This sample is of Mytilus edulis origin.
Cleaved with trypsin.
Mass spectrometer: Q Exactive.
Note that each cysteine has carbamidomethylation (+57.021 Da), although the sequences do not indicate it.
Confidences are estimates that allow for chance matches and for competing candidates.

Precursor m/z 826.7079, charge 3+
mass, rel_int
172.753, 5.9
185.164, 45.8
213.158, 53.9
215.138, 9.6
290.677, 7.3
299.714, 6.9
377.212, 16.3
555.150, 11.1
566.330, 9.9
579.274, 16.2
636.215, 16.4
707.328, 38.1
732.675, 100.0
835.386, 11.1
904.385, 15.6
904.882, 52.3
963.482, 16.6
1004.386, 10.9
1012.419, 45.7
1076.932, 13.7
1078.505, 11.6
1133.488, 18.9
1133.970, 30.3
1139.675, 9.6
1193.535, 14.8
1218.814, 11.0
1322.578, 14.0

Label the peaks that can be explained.
377.212 [y_3+]; 579.274 [y_5+]; 707.328 [y_6+]; 835.386 [y_7+]; 963.482 [y_8+]; 1078.505 [y_9+]; 1193.535 [y_10+]; 1322.578 [y_11+]; 904.385 [y_16++]; 1012.419 [y_18++]; 1076.932 [y_19++]; 1133.488 [y_20++]; 213.158 [b_2+]; 185.164 [a_2+]

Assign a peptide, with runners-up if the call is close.
LVIESEGGNQEEDDKQQSDTTR
Estimated confidence: near certain, 99%
Not ruled out: -

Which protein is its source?
NOTCH3 (MEDL_51321, A0A8S3U9R7), residues 818 to 839 (not unique: other genes encoding it, 1).

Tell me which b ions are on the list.
b2.